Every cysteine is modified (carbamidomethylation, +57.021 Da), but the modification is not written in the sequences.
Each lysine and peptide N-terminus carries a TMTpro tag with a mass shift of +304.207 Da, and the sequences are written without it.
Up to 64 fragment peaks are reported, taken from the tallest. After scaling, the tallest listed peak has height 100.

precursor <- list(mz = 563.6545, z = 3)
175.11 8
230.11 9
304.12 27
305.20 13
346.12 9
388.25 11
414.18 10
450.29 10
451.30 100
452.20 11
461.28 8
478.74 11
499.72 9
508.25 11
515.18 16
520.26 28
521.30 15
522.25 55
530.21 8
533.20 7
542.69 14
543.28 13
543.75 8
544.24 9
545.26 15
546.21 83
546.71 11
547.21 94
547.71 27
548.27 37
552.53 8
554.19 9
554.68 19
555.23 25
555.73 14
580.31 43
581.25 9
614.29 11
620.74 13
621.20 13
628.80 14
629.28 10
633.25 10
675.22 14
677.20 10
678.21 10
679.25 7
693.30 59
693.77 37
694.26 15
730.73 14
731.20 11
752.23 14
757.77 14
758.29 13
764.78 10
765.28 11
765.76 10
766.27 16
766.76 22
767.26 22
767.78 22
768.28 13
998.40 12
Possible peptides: {"TREPLILEEER": "high"}
Formula: C67[13C]7H126N18[15N]2O24; Calculated monoisotopic mass: 1687.9429 Da; Mass error: -0.8 ppm; Backbone bonds with an ion: 5 of 10; Organism: Homo sapiens; Residues whose order the peaks leave open: T1-E3, P4-I6, L7-E8
Annotation: 175.11 [y_1], 304.12 [y_2], 451.30 [y_7^2+ or b_5^2+], 545.26 [y_4-NH3 or b_2-NH3], 628.80 [b_8^2+], 675.22 [y_5], 693.30 [b_9^2+], 758.29 [b_10^2+], 998.40 [y_8]

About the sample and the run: Sample from Homo sapiens. The proteins had been digested by trypsin. Instrument: Orbitrap Fusion Lumos; fragmentation: CID. Fragment tolerance: 0.5 m/z.